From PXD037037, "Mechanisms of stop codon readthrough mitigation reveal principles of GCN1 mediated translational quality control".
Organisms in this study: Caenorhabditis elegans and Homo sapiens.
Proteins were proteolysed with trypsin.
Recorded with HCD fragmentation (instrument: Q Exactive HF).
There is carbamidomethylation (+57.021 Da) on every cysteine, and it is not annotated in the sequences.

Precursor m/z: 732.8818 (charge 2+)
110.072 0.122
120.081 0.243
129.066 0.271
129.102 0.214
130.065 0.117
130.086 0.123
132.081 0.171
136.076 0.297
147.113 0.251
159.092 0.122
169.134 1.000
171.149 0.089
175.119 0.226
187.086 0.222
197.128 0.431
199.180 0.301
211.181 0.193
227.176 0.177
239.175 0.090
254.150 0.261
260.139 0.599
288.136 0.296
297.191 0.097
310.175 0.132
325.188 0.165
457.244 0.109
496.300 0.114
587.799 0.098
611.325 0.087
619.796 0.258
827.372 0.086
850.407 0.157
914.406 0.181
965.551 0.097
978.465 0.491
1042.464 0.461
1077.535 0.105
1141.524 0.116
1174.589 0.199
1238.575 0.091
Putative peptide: ILPVGASSFAEAM(ox)R
Probability: 90%
Explained intensity: 41% | Protein: Enolase (enol-1, Q27527) | Residues: 170-183 | Cleavage: one end was not made by the enzyme | Order taken from the database: G5-A6, S8-M13
Ions assigned:
110.072 0.122 unassigned
120.081 0.243 imm. F
129.066 0.271 unassigned
129.102 0.214 unassigned
130.065 0.117 unassigned
130.086 0.123 unassigned
132.081 0.171 unassigned
136.076 0.297 unassigned
147.113 0.251 unassigned
159.092 0.122 unassigned
169.134 1.000 unassigned
171.149 0.089 unassigned
175.119 0.226 y1
187.086 0.222 unassigned
197.128 0.431 unassigned
199.180 0.301 a2
211.181 0.193 unassigned
227.176 0.177 b2
239.175 0.090 unassigned
254.150 0.261 int. PVG
260.139 0.599 unassigned
288.136 0.296 unassigned
297.191 0.097 unassigned
310.175 0.132 unassigned
325.188 0.165 int. PVGA
457.244 0.109 unassigned
496.300 0.114 unassigned
587.799 0.098 y12-CH4SO(2+)
611.325 0.087 unassigned
619.796 0.258 y12(2+)
827.372 0.086 y7
850.407 0.157 y8-CH4SO
914.406 0.181 y8
965.551 0.097 unassigned
978.465 0.491 y10-CH4SO
1042.464 0.461 y10
1077.535 0.105 y11-CH4SO
1141.524 0.116 y11
1174.589 0.199 y12-CH4SO
1238.575 0.091 y12